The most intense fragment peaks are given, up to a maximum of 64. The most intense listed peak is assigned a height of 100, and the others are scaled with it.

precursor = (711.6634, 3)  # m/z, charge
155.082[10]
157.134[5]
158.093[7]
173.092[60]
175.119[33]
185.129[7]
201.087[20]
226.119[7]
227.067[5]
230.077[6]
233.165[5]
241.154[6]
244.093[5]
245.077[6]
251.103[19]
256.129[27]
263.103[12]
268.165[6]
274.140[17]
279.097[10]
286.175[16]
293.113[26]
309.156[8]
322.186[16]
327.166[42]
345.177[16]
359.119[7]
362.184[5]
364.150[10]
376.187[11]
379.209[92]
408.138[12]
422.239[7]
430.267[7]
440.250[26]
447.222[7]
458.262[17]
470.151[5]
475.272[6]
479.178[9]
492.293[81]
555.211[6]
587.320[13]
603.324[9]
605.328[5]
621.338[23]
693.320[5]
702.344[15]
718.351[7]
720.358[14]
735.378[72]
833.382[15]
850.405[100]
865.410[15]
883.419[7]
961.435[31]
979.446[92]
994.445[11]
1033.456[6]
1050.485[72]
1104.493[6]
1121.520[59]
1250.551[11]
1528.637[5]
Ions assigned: b2-H2O at 155.082, int AL-CO at 157.134, y1-NH3 at 158.093, b2 at 173.092, y1 at 175.119, int AL at 185.129, int EA at 201.087, int ED-H2O at 227.067, int DN at 230.077, int NE at 244.093, int ED at 245.077, int DY-CO at 251.103, b3-H2O at 256.129, int FD at 263.103, int TAL-H2O at 268.165, b3 at 274.140, int DY at 279.097, int TAL at 286.175, int YE at 293.113, y2 at 322.186, b4-H2O at 327.166, b4 at 345.177, int EDN at 359.119, y3-NH3 at 362.184, int YEA at 364.150, int LFD at 376.187, y3 at 379.209, int DYE at 408.138, a5 at 430.267, b5-H2O at 440.250, int ALFD at 447.222, b5 at 458.262, int DYEA at 479.178, y4 at 492.293, int FDYE at 555.211, b6-H2O at 587.320, y5-H2O at 603.324, b6 at 605.328, y5 at 621.338, b7-H2O at 702.344, y6-NH3 at 718.351, b7 at 720.358, y6 at 735.378, y7-NH3 at 833.382, y7 at 850.405, b8-H2O at 865.410, b8 at 883.419, y8-H2O at 961.435, y8 at 979.446, b9-H2O at 994.445, y9-NH3 at 1033.456, y9 at 1050.485, y10-NH3 at 1104.493, y10 at 1121.520
Peptide: TATALFDYEAAEDNELGFR - 0.99
Calculated mass: 2131.9698 Da
Precursor error: -0.7 ppm
Share of listed intensity explained: 95%
Bonds covered: 17 of 18
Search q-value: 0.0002
Observed mass: 2131.968 Da
Residues the ladder does not order: T1-A2

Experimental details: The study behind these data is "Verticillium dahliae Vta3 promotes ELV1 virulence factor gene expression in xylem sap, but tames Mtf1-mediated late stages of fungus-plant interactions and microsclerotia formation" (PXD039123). The sample was obtained from Verticillium dahliae JR2. Mycelium grown 5 days in potato dextrose medium; protein extraction, GFP-Trap agarose pull-down, chloroform-methanol extraction, trypsin digest with RapiGest, StageTip cleanup; nanoLC-MS/MS on Q Exactive HF (HCD), MaxQuant/Perseus label-free analysis. Recorded for this sample: strain: JR2; material: mycelium; medium: potato dextrose medium; time: 5 days growth; extract: GFP-Trap pull-down eluate. Digestion protease: trypsin. Tandem mass spectra were obtained on Q Exactive HF. Multiply charged fragments may be listed at their singly charged m/z, since the data were charge-deconvoluted.